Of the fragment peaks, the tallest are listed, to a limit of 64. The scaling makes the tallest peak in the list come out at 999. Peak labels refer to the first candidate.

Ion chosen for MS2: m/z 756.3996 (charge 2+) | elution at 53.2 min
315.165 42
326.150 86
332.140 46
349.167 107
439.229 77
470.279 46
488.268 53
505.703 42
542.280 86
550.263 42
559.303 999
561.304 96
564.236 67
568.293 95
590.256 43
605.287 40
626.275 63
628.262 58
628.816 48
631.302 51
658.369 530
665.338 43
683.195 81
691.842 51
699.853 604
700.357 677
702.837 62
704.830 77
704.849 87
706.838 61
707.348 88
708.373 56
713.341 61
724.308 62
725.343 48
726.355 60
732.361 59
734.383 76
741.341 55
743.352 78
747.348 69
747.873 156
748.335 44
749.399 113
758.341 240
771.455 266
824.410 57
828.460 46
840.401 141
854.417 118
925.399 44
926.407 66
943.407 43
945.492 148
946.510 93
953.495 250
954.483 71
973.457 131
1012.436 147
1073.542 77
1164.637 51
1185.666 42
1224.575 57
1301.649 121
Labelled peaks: 349.167 = y2, 559.303 = y4, 658.369 = y5, 771.455 = y6, 945.492 = y7, 1073.542 = y8, 1301.649 = y11, 699.853 = y12^2, 439.229 = b5, 741.341 = b7, 854.417 = b8, 953.495 = b9, 332.140 = y2-NH3, 542.280 = y4-NH3, 550.263 = b6-NH3, 724.308 = b7-NH3, 713.341 = a7, 747.873 = prec-NH3^2, 700.357 = y12^2 13C
Proposed peptide: LPGGNQC(pam)IVPIC(pam)R
Conf.: secure
PTMs: propionamide on C7 and propionamide on C12; Formula: C64H110N20O18S2; Error: +6.5 ppm; Explained intensity: 58%; Residues the ladder does not order: G3-N5, P10-I11, C12-R13

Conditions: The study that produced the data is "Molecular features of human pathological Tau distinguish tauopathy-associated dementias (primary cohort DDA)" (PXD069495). Source species: Homo sapiens. Recorded for this sample: material: cerebral cortex; clinical group: Alzheimer disease; extract: sarkosyl-insoluble fraction. Protease used: trypsin. The mass spectrometer used for acquisition was timsTOF Pro.